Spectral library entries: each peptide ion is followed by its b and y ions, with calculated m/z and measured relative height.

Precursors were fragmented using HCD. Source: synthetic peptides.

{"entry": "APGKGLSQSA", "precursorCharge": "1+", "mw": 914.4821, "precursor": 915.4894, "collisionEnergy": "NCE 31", "x": [169.10, 354.21, 411.24, 524.32, 611.35, 690.38, 739.41, 747.40, 826.44, 844.45], "h": [260, 659, 290, 999, 450, 320, 689, 599, 470, 709], "assignment": ["b2", "b4", "b5", "b6", "b7", "y7", "b8", "y8", "b9", "y9"]}

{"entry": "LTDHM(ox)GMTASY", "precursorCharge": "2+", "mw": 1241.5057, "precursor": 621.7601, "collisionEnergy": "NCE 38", "x": [182.08, 215.14, 269.11, 340.15, 452.19, 467.22, 614.26, 671.28, 802.32, 903.37, 974.41, 1061.44], "h": [999, 30, 579, 20, 20, 160, 100, 120, 150, 70, 40, 20], "assignment": ["y1", "b2", "y2", "y3", "b8^2+", "b4", "b5", "b6", "b7", "b8", "b9", "b10"]}

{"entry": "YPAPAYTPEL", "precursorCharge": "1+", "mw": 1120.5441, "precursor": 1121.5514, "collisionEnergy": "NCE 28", "x": [261.12, 332.16, 358.20, 429.21, 459.24, 500.25, 622.31, 663.31, 764.36, 790.40, 861.44, 958.49, 990.46], "h": [110, 470, 500, 90, 270, 529, 50, 519, 999, 799, 160, 130, 130], "assignment": ["b2", "b3", "y3", "b4", "y4", "b5", "y5", "b6", "b7", "y7", "y8", "y9", "b9"]}

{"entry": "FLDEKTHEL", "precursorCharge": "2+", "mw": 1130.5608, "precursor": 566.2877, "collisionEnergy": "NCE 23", "x": [261.16, 436.21, 492.75, 500.74, 871.43], "h": [250, 250, 250, 624, 999], "assignment": ["b2", "y7^2+", "y8^2+", "b8^2+", "b7"]}

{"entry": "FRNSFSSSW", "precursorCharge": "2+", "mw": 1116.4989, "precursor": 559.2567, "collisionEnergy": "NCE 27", "x": [205.10, 292.13, 304.18, 370.18, 379.16, 413.70, 418.22, 466.19, 505.25, 652.32, 739.35, 826.38, 913.42, 970.44], "h": [999, 649, 30, 30, 50, 10, 20, 30, 50, 240, 310, 440, 829, 10], "assignment": ["y1", "y2", "b2", "b6^2+", "y3", "b7^2+", "b3", "y4", "b4", "b5", "b6", "b7", "b8", "y8"]}